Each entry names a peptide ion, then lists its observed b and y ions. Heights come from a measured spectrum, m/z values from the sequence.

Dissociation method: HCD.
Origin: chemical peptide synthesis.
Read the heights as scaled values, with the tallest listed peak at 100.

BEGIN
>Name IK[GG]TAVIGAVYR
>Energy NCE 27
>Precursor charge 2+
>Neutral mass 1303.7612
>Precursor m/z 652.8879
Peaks
#1 175.1190 (2) = y1
#2 338.1823 (3) = y2
#3 356.2292 (23) = b2
#4 437.2507 (3) = y3
#5 457.2769 (10) = b3
#6 508.2878 (2) = y4
#7 528.3140 (4) = b4
#8 565.3093 (21) = y5
#9 596.3458 (21) = y10²⁺
#10 627.3824 (11) = b5
#11 678.3933 (25) = y6
#12 740.4665 (6) = b6
#13 777.4617 (14) = y7
#14 797.4880 (1) = b7
#15 848.4988 (27) = y8
#16 868.5251 (2) = b8
#17 949.5466 (100) = y9
#18 967.5935 (2) = b9
END

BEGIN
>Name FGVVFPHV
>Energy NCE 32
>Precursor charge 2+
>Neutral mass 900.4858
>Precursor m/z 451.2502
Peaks
#1 205.0972 (33) = b2
#2 255.1452 (43) = y2
#3 304.1656 (11) = b3
#4 352.1979 (100) = y3
#5 403.2340 (2) = b4
#6 499.2664 (22) = y4
#7 598.3348 (19) = y5
#8 697.4032 (6) = y6
#9 754.4246 (22) = y7
END

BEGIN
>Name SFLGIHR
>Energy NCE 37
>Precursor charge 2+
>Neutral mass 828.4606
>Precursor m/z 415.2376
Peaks
#1 175.1190 (59) = y1
#2 235.1077 (26) = b2
#3 241.6453 (3) = y4²⁺
#4 298.1874 (3) = y5²⁺
#5 312.1779 (20) = y2
#6 425.2619 (10) = y3
#7 482.2834 (100) = y4
#8 595.3674 (77) = y5
#9 742.4359 (2) = y6
END

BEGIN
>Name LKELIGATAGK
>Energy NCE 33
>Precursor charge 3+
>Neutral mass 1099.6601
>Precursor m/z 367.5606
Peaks
#1 147.1128 (30) = y1
#2 188.6132 (5) = y4²⁺
#3 204.1343 (98) = y2
#4 242.1863 (25) = b2
#5 275.1714 (77) = y3
#6 371.2289 (55) = b3
#7 376.2191 (69) = y4
#8 447.2562 (19) = y5
#9 449.2738 (2) = b9²⁺
#10 484.3130 (34) = b4
#11 494.2953 (2) = y10²⁺
#12 504.2776 (100) = y6
#13 597.3970 (2) = b5
#14 617.3617 (4) = y7
#15 654.4185 (2) = b6
#16 730.4457 (2) = y8
END

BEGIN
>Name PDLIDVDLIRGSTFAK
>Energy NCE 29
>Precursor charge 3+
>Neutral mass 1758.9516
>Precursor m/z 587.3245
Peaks
#1 147.1128 (15) = y1
#2 213.0870 (75) = b2
#3 218.1499 (10) = y2
#4 326.1711 (47) = b3
#5 365.2183 (4) = y3
#6 383.7140 (1) = y7²⁺
#7 439.2551 (6) = b4
#8 440.2560 (2) = y8²⁺
#9 466.2660 (2) = y4
#10 496.7980 (20) = y9²⁺
#11 603.8457 (39) = y11²⁺
#12 604.3377 (18) = b11²⁺
#13 610.3195 (3) = y6
#14 653.3505 (2) = b6
#15 661.3591 (98) = y12²⁺
#16 698.3776 (2) = b13²⁺
#17 717.9012 (91) = y13²⁺
#18 766.4206 (3) = y7
#19 768.3774 (4) = b7
#20 774.4432 (100) = y14²⁺
#21 831.9567 (95) = y15²⁺
#22 879.5047 (2) = y8
#23 992.5887 (3) = y9
#24 1107.6157 (5) = y10
#25 1206.6841 (2) = y11
#26 1321.7111 (4) = y12
END